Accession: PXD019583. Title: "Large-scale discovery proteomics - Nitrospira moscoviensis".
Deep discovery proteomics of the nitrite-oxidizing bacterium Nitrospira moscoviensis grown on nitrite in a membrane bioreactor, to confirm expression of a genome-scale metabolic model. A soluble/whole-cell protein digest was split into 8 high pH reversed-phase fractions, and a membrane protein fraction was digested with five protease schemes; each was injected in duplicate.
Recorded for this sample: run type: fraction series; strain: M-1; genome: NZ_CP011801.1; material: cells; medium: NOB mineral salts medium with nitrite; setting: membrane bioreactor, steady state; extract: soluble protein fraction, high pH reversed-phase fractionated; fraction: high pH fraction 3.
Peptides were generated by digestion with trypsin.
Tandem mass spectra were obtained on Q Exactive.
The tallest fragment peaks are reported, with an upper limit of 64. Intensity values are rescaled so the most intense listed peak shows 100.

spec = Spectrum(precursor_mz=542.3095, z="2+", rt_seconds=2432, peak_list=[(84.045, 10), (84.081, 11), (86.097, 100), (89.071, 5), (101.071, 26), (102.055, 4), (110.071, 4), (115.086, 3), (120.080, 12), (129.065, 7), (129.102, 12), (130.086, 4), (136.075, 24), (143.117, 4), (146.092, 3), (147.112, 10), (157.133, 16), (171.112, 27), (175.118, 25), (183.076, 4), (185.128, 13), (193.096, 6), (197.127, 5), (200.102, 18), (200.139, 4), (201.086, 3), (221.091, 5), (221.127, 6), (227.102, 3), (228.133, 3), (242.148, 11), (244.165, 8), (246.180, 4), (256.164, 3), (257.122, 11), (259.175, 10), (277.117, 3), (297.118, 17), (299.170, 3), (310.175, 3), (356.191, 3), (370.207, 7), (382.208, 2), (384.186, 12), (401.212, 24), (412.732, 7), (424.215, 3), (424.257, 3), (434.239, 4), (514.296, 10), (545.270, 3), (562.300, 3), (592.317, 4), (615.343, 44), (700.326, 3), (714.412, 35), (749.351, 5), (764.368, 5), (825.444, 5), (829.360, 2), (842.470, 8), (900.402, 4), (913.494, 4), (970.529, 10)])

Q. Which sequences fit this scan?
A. LGAQVTLPER
Reliability: almost certain, 99%
Not ruled out: none

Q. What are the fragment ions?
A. 86.097 imm(L/I) | 615.343 y5 | 714.412 y6 | 171.112 b2 | 101.071 imm(Q) | 175.118 y1 | 401.212 y3 | 200.102 int. AQ | 384.186 y3-NH3 | 242.148 b3 | 257.122 int. GAQ | 514.296 y4 | 970.529 y9 | 84.045 imm(E-H2O) | 842.470 y7 | 370.207 b4 | 412.732 y7-H2O^2 | 129.065 int. GA | 825.444 y7-NH3 | 200.139 int. QV-CO | 143.117 a2 | 102.055 imm(E) | 299.170 y5-H2O^2 | 228.133 int. QV | 227.102 int. PE | 356.191 int. GAQV
Probably co-isolated: LAAEFENYK, charge 2, m/z 542.77; its peaks: 147.112 y1 | 185.128 b2 | 256.164 b3 | 310.175 y2 | 424.215 y3 | 700.326 y5 | 900.402 y7